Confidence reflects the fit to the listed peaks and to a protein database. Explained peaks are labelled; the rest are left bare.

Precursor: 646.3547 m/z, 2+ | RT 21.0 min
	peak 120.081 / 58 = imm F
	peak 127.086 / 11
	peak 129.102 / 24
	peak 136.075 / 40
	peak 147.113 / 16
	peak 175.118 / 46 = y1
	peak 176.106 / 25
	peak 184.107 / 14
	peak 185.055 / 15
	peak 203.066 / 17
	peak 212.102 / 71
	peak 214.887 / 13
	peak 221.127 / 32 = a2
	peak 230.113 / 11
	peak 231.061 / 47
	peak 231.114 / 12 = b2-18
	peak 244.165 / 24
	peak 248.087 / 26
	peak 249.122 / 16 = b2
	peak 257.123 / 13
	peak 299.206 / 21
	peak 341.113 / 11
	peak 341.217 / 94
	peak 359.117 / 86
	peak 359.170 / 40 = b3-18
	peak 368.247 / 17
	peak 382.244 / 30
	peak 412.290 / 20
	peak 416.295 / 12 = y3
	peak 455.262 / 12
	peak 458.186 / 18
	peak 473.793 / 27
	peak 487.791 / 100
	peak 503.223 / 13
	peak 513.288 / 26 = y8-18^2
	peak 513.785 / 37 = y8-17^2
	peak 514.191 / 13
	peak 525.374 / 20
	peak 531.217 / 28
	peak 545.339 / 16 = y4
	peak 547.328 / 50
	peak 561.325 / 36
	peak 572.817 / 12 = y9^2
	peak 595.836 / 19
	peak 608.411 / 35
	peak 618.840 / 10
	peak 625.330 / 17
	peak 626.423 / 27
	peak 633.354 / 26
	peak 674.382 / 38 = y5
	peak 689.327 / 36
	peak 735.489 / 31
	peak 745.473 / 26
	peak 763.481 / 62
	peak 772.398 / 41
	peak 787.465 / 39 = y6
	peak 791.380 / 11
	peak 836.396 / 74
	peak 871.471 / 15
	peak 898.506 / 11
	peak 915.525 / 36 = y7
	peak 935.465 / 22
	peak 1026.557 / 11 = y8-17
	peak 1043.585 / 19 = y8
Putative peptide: FTQQIEELKR (0.99)
Theoretical neutral mass: 1290.6932 Da
Share of listed intensity explained: 24%
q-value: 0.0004
Specificity: one end was not made by the enzyme

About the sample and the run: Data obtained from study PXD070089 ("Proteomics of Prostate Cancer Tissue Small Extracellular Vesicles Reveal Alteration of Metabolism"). Origin (species): Mus musculus. Recorded for this sample: material: prostate tissue small extracellular vesicles; extract: ultracentrifugation with iodixanol density cushion. Protease: trypsin. MS instrument: Q Exactive HF | fragmentation: HCD.